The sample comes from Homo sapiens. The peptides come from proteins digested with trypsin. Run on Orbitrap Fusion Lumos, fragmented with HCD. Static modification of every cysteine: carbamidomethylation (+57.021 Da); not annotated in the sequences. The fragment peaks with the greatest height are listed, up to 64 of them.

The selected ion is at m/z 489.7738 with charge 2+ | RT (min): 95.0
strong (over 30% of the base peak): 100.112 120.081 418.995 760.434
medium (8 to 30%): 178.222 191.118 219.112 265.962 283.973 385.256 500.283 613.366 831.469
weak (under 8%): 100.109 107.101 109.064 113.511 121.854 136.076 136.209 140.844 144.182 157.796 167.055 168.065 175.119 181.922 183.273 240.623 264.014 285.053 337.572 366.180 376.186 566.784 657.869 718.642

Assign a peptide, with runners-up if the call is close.
FAFLDLPR
Estimated confidence: 99%
Other candidates: none in contention

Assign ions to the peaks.
120.081: immonium F | 175.119: y1 | 191.118: a2 | 219.112: b2 | 366.180: b3 | 376.186: internal FLD | 385.256: y3 | 500.283: y4 | 613.366: y5 | 760.434: y6 | 831.469: y7

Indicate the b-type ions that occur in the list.
b2 and b3.

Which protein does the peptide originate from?
Interleukin-17 receptor E-like protein (IL17REL, Q6ZVW7), residues 428 to 435.

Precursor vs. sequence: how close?
From the calculated m/z, 489.7740, an error of -0.4 ppm follows.

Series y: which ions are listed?
y1, y3, y4, y5, y6 and y7.